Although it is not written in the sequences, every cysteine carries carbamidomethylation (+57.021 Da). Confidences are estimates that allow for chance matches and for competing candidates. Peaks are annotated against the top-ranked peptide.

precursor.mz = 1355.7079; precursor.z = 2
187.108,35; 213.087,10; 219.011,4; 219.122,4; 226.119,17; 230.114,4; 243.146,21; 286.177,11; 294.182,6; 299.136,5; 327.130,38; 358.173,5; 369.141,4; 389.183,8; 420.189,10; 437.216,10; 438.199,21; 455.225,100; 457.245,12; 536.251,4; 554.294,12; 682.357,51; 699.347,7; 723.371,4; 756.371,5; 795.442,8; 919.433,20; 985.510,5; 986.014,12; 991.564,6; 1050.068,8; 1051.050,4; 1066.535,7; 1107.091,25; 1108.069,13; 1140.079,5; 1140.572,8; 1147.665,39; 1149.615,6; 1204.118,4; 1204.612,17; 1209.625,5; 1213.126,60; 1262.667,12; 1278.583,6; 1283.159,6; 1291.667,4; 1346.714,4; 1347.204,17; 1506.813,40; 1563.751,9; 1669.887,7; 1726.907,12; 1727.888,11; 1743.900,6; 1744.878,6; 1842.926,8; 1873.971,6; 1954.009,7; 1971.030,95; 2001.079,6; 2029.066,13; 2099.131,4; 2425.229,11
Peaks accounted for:
ion	m/z
internal PDNK	455.225
y16	1971.030
y20++	1213.126
y5	682.357
y12	1506.813
y9	1147.665
internal PDN	327.130
b2	187.108
y18++	1107.091
internal NK	243.146
b11	1204.612
parent-NH3++	1347.204
internal PQ	226.119
b18	2029.066
y14	1726.907
y3	457.245
y16++	986.014
y20	2425.229
b3	286.177
internal PD	213.087
b14	1563.751
internal PQY	389.183
y6	795.442
y17++	1050.068
y13	1669.887
internal PDNKPF	699.347
y16-NH3	1954.009
y8	991.564
y15	1873.971
y2	294.182
internal DNK	358.173
parent-H2O++	1346.714
internal PQYF	536.251
y17	2099.131
b7-NH3	723.371
y20-H2O++	1204.118
Peptide: SVVPDNKPFGYPFDRPVLPQYFK
Probability: 99%
Other candidates: nothing close
PTMs: none
Explained intensity: 77%
Bonds covered: 15 of 22
Protein match: Arylphorin (100862800, G9I6Y1)
Location: 640-662
Protein's organism: Bombyx mori
Precursor neutral mass: 2709.401 Da
Order not fixed by the main ion series: S1-V2, P4-D5, P12-D14, P16-V17, P19-Q20, F22-K23

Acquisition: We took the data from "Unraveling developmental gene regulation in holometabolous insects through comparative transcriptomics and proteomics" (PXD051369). The material is from Bombyx mori. Experimental condition: material: whole animal; time: pupa, day 3 post-pupation; stage: pupa. Enzyme used for proteolysis: trypsin. Which instrument and fragmentation? Orbitrap Exploris 480 and HCD.